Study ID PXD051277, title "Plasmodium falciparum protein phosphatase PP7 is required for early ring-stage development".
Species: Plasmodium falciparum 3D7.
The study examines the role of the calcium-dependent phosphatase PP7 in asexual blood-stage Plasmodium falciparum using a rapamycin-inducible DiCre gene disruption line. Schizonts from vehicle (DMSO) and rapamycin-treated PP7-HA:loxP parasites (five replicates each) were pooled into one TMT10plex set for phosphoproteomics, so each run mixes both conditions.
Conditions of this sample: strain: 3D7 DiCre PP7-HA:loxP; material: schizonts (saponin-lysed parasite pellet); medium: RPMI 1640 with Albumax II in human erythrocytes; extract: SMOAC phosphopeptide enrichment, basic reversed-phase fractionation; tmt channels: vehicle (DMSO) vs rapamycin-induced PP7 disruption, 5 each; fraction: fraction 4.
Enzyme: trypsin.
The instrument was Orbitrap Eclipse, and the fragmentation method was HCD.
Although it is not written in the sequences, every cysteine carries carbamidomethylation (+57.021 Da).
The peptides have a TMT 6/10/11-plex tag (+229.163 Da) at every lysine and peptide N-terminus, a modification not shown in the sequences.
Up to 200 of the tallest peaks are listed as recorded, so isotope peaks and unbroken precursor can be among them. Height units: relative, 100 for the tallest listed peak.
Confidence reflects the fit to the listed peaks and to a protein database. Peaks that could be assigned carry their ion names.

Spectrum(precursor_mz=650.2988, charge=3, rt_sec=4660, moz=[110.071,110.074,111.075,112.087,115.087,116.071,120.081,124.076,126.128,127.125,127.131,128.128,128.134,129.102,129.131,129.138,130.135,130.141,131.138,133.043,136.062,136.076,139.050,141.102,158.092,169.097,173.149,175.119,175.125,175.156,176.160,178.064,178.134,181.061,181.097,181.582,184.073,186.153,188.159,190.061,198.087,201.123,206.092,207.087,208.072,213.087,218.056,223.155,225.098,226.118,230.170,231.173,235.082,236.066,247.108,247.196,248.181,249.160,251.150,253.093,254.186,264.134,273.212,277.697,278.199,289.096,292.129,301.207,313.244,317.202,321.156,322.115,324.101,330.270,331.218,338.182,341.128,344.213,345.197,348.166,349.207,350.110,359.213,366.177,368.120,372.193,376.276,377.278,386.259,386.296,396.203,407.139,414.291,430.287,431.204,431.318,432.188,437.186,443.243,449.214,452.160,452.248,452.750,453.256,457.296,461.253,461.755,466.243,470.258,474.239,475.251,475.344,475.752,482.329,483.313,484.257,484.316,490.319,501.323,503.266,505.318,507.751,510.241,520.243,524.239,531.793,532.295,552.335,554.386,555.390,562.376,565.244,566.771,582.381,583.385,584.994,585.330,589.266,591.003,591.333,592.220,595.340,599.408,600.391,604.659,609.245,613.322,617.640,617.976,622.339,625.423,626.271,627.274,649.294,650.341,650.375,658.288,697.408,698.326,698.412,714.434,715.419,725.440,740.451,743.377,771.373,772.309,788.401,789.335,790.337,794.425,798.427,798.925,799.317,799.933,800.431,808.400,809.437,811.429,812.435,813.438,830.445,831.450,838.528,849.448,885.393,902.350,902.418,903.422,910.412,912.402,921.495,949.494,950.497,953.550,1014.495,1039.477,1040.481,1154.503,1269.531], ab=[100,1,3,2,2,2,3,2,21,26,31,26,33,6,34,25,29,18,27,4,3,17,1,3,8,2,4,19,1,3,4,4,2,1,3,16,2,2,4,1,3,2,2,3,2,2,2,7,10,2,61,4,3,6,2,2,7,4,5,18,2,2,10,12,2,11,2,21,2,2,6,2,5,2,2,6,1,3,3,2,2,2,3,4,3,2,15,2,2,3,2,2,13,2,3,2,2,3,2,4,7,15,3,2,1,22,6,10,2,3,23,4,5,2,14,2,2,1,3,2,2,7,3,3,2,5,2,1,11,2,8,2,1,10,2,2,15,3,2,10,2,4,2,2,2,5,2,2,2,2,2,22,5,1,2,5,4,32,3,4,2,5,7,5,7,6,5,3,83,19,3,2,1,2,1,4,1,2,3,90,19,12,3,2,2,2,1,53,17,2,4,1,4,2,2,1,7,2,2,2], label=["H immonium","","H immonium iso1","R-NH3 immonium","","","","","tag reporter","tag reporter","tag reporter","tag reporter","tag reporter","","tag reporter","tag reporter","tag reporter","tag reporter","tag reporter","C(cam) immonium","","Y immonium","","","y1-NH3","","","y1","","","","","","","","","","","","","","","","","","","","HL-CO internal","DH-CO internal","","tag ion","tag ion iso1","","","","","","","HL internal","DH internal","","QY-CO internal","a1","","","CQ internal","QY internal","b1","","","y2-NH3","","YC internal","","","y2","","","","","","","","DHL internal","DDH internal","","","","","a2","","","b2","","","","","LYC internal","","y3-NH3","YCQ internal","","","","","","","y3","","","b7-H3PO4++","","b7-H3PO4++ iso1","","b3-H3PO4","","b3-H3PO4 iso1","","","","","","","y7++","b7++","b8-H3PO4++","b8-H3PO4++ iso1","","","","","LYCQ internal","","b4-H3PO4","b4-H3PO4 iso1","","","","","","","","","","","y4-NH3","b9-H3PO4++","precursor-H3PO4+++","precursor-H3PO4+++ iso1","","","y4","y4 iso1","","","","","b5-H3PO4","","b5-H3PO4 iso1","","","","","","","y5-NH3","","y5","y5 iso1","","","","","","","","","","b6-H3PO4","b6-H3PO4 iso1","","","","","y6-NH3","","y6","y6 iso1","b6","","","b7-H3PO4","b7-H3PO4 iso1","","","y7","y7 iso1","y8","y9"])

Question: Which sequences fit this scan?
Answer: ALS[Phospho]VDDHLYCQYR - 99%

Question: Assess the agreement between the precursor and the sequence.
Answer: Theory gives m/z 650.2990; the error is then -0.4 ppm.

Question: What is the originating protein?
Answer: 2-oxoisovalerate dehydrogenase subunit alpha (PF3D7_1312600, Q8IEJ6), residues 129 to 141.

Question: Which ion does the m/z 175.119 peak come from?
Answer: The ion y1 accounts for m/z 175.119: the last residue (R), charge 1+.